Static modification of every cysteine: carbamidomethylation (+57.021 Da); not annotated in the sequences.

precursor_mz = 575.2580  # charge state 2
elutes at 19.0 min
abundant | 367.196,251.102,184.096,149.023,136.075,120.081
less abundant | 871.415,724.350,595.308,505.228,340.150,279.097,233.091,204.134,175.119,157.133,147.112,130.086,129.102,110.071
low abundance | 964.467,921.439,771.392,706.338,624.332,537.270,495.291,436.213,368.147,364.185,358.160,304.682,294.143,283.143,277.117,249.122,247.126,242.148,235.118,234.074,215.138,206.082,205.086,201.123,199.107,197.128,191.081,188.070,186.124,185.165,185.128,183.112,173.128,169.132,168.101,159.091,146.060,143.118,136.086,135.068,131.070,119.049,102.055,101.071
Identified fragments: 147.11 -> y1 +K, 204.13 -> y2 +G, 367.20 -> y3 +Y, 595.31 -> y4 +K(+100.02), 724.35 -> y5 +E, 871.42 -> y6 +F, 436.21 -> y6^2, 279.10 -> b2 +DY, 129.10 -> y1-H2O, 130.09 -> y1-NH3, 186.12 -> y2-H2O, 706.34 -> y5-H2O, 251.10 -> a2, 249.12 -> int. FE-CO, 277.12 -> int. FE, 340.15 -> int. EK(+100.02)-H2O, 358.16 -> int. EK(+100.02), 505.23 -> int. FEK(+100.02), 102.06 -> immonium E, 120.08 -> immonium F, 136.08 -> immonium Y
First choice: DYFEK(+100.02)YGK [99%]
Modifications: succinylation on K5
Elemental formula: C54H72N10O18
Monoisotopic mass: 1148.5026 Da
Bond coverage: 6 of 7
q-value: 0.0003
Measured neutral mass: 1148.501 Da
Order not shown by the fragments: D1-Y2

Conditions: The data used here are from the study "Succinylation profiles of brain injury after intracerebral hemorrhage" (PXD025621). Origin (species): Mus musculus. The study asks how lysine succinylation of brain proteins changes after intracerebral hemorrhage in mice. Hemorrhage was induced by collagenase injection into the left striatum, with saline-injected sham controls. Brain tissue was taken 3 days later for label-free quantitative succinylproteomics, with three biological replicates per group. Conditions of this sample: strain: C57BL/6; material: brain tissue; treatment: sham (saline injection); time: 3 days after surgery; extract: succinyllysine-enriched peptides. Protein cleavage by trypsin. How were the spectra acquired? On Q Exactive HF, using HCD.